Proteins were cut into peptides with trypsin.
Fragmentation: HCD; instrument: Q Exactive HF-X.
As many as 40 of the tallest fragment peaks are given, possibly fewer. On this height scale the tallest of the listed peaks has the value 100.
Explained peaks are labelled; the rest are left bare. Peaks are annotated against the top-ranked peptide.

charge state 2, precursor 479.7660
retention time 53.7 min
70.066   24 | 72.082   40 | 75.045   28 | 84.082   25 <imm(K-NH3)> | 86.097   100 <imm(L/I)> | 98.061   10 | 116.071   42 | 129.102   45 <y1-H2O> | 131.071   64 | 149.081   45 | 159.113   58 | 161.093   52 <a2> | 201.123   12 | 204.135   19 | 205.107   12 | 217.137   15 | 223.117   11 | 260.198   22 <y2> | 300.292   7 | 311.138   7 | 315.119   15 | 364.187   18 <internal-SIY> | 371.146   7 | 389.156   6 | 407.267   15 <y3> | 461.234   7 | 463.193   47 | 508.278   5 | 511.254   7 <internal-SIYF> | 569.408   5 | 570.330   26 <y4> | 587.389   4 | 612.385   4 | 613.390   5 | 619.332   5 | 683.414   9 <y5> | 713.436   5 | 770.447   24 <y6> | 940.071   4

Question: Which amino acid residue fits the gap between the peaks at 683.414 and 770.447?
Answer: Measured gap 87.033 versus residue mass 87.032: a match to serine (S).

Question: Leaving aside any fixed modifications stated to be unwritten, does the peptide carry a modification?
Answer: No, there is none to report.

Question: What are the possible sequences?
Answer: STSIYFLK (prob. 99%)

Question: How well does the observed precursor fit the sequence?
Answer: m/z (calc) = 479.7658; error = +0.3 ppm.

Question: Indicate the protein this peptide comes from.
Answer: Importin alpha re-exporter, putative (PF3D7_0932800, Q8I2I8), residues 700 to 707.

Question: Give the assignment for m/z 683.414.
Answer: Peak m/z 683.414 -> y5: the last 5 residues (IYFLK), charge 1+.

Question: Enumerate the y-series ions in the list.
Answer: y2, y3, y4, y5 and y6.